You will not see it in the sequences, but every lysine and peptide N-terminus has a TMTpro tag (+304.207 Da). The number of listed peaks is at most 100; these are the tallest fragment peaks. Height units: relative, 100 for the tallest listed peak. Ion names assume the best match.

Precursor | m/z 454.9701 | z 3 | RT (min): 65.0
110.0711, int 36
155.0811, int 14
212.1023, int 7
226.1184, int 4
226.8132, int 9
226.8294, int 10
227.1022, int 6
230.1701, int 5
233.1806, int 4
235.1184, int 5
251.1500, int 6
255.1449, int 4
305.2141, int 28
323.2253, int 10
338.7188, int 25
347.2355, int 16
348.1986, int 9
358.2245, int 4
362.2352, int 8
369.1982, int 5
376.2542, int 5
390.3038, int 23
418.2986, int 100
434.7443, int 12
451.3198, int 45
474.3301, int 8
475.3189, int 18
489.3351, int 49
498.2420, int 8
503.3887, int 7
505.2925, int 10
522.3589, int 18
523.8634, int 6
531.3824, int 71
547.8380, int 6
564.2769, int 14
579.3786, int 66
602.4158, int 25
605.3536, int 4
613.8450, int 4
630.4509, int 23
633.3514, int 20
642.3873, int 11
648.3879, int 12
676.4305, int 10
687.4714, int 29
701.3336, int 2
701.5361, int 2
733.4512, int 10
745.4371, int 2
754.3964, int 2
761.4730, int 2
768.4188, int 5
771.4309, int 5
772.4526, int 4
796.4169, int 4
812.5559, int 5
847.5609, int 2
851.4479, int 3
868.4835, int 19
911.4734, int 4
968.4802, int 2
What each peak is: 451.3198 (y1), 522.3589 (y2), 579.3786 (y3), 676.4305 (y4), 338.7188 (y4++), 733.4512 (y5), 418.2986 (b1), 531.3824 (b2), 630.4509 (b3), 687.4714 (b4), 390.3038 (a1), 503.3887 (a2), 155.0811 (int GP), 212.1023 (int GPG), 226.1184 (int PGA), 305.2141 (whole tag)
Putative IDs:
1. LIVGPGAK 0.99
Mods: only the fixed ones | Elemental formula: C51[13C]14H113N11[15N]4O15 | Theoretical neutral mass: 1361.8892 Da | Mass error: -0.5 ppm | Matched intensity: 54% | Measured neutral mass: 1361.888 Da | Order taken from the database: none

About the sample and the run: The enzyme used for digestion was trypsin. The instrument used was Orbitrap Fusion Lumos.